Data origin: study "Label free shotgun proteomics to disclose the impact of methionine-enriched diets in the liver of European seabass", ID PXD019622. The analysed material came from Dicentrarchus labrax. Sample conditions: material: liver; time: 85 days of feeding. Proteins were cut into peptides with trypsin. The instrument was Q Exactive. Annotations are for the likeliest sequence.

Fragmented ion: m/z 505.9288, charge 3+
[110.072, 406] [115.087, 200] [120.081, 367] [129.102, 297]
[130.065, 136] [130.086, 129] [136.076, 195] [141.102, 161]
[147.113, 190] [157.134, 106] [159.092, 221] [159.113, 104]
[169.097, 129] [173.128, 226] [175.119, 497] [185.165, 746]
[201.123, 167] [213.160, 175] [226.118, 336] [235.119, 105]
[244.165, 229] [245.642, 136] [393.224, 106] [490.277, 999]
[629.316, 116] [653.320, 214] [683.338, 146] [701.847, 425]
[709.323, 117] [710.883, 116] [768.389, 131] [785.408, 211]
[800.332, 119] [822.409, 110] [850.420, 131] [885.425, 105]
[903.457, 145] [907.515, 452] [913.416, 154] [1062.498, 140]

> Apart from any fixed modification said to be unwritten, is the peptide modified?
Yes. Modification list: carbamidomethylation on C8.

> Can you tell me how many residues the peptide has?
Length: 13 residues.

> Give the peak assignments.
y4	490.277
y1	175.119
y12²⁺	701.847
imm. F	120.081
y11²⁺	653.320
b8	913.416
y9	1062.498
y4²⁺	245.642
y7	850.420
y3	393.224
a8	885.425

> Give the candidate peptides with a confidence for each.
LPSRPDSC[+57.0215]IPAFR, 0.99